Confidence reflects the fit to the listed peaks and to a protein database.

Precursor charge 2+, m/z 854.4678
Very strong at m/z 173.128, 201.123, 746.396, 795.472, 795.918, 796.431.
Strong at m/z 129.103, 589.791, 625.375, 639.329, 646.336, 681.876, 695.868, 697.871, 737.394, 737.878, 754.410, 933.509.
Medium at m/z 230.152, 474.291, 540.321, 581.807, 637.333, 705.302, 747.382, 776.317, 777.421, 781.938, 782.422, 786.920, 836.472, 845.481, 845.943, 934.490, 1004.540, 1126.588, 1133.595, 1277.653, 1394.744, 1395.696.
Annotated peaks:
173.128 → a2
201.123 → b2
230.152 → internal TK
474.291 → y4
681.876 → b13++
697.871 → y13++
737.394 → b14-H2O++
737.878 → b14-NH3++
746.396 → b14++
754.410 → y14++
786.920 → b15-H2O++
795.918 → b15++
796.431 → b15++ 13C
845.943 → prec-NH3++
1133.595 → b11
1394.744 → y13
Proposed sequence: TVIGPDGHKEVTKEVV [highly likely]
Theoretical neutral mass: 1706.9203 Da; Error: +0.4 ppm; Bonds covered: 7 of 15; From protein: Fibrinogen alpha chain (FGA, P02671); Species: Homo sapiens; Neutral mass: 1706.921 Da; Order not shown by the fragments: T1-V2, G4-V11

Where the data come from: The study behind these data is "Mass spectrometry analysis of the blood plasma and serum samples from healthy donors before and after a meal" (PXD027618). organism=Homo sapiens. Conditions of this sample: material: blood serum; clinical group: healthy; extract: endogenous peptides (below 10 kDa ultrafiltrate, C18 desalted). The peptides went into the measurement without being digested by a protease. Spectra from Q Exactive HF.